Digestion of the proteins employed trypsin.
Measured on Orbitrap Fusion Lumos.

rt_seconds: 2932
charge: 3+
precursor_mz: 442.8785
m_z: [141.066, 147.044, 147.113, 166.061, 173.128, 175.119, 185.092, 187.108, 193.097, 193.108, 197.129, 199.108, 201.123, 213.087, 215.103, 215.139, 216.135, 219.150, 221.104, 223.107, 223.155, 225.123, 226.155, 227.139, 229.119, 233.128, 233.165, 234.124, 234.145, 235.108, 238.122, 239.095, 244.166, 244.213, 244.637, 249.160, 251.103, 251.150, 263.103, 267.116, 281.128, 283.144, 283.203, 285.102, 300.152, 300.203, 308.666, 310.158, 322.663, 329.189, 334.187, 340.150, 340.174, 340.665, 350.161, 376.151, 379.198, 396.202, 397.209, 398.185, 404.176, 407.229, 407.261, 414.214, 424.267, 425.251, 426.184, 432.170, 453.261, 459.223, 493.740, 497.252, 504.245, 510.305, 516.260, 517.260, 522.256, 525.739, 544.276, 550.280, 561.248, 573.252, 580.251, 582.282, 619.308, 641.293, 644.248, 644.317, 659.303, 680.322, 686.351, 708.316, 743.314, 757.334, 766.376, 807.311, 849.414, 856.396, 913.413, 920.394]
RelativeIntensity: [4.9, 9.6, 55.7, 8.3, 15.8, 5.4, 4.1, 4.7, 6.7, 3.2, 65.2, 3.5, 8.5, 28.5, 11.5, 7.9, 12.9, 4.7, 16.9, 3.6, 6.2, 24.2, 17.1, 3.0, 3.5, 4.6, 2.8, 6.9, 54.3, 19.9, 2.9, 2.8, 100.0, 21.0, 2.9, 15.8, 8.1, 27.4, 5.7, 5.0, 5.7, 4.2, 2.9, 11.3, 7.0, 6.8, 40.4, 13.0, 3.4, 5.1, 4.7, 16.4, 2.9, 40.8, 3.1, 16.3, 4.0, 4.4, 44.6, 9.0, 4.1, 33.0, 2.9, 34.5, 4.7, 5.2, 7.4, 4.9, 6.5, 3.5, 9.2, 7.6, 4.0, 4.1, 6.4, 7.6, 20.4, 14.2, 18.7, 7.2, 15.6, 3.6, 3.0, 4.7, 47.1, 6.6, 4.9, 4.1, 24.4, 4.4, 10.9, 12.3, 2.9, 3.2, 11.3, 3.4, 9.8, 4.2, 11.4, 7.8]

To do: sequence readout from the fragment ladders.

The precursor ion (m/z 442.8785, charge 3+) has a neutral mass of 1325.614 Da.

y series, read from the C-terminus, beginning at water plus a proton (19.018):
y1 147.113: +128.095 = K
y2 244.166: +97.053 = P
y3 407.229: +163.063 = Y
y4 522.256: +115.027 = D
y5 619.308: +97.052 = P
y6 766.376: +147.068 = F
y7 913.413: +147.037 = M(+15.99)
End of the y ladder to MH+: 413.21 = an unread stretch

b ions in order from the N-terminus, measured from a proton (1.007):
b? 414.214: +413.207 = an unread stretch
b? 561.248: +147.034 = M(+15.99)
b? 708.316: +147.068 = F
b? 920.394: +212.078 = possibly D + P (order not shown)
The gap from the last b ion to the whole peptide (MH+, less water) is 388.22, which corresponds to an unread stretch

The steps fix [gap 413.207]M(+15.99)FPDYPK, where a mass stands for residues that they leave open.

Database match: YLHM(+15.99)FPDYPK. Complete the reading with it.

413.207 = YLH (calculated 413.206)
The peptide's calculated mass is 1325.611 Da.

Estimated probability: 99%
Fragment matches:
y1: 147.113
y2: 244.166
y3: 407.229
y4: 522.256
y5: 619.308
y5++: 310.158
y6: 766.376
y7: 913.413
y8++: 525.739
y9++: 582.282
b3: 414.214
b4: 561.248
b4++: 281.128
b5: 708.316
b7: 920.394
y2-H2O: 226.155
y2-NH3: 227.139
y4-H2O: 504.245
y7-CH4SO: 849.414
y8-CH4SO++: 493.740
y9-CH4SO++: 550.280
b3-H2O: 396.202
b4-CH4SO: 497.252
b5-CH4SO: 644.317
b7-CH4SO: 856.396
a2: 249.160
a5: 680.322
internal-PDY: 376.151
internal-LHM(+15.99): 398.185
internal-HM(+15.99)F: 432.170